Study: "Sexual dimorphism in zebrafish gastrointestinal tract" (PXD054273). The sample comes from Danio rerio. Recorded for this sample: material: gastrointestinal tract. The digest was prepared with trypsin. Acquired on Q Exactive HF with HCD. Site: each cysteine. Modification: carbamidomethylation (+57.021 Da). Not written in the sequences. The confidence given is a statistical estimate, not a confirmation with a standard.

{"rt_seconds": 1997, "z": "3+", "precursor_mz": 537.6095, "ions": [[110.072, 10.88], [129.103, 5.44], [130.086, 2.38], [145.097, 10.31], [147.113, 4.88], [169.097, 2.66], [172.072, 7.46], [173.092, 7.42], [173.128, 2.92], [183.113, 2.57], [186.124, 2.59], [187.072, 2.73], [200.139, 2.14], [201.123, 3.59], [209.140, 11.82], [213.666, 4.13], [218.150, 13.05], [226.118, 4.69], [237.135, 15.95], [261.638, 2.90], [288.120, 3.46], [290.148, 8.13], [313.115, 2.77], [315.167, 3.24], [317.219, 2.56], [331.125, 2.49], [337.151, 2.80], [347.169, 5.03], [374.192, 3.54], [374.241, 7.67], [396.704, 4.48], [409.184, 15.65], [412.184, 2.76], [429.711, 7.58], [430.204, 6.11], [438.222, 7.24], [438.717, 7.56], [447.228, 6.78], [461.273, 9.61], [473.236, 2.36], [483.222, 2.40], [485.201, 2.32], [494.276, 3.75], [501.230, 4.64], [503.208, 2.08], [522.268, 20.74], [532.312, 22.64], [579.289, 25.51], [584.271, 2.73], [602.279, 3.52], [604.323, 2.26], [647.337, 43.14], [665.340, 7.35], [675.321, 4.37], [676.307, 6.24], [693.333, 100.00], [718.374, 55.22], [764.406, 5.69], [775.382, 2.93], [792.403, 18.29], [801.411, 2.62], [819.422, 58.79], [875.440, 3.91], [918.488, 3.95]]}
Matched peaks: 110.072 = Imm-H | 129.103 = y1-H2O | 130.086 = y1-NH3 | 145.097 = int(TA-CO) | 147.113 = y1 | 172.072 = int(GN) | 173.092 = int(TA) | 187.072 = int(AD) | 200.139 = y2-H2O | 201.123 = y2-NH3 | 209.140 = a2 | 218.150 = y2 | 237.135 = b2 | 261.638 = b5++ | 288.120 = int(TAD) | 290.148 = b6++ | 315.167 = y7-H2O++ | 317.219 = y3 | 331.125 = int(DASG) | 347.169 = b7++ | 374.241 = y4 | 396.704 = b8++ | 409.184 = b4 | 438.222 = b9-H2O++ | 438.717 = b9-NH3++ | 447.228 = b9++ | 461.273 = y5 | 494.276 = a5 | 522.268 = b5 | 532.312 = y6 | 579.289 = b6 | 647.337 = y7 | 665.340 = a7 | 675.321 = b7-H2O | 676.307 = b7-NH3 | 693.333 = b7 | 718.374 = y8 | 764.406 = a8 | 775.382 = b8-NH3 | 792.403 = b8 | 801.411 = y9-H2O | 819.422 = y9 | 875.440 = b9-H2O | 918.488 = y10
Proposed peptides:
* HVGDLGNVTADASGVAK (confidence 99%)
Formula: C67H111N21O25; Precursor mass error: +0.4 ppm; Protein's organism: Danio rerio; Observed mass: 1609.807 Da; Order not fixed by the main ion series: H1-V2, G3-D4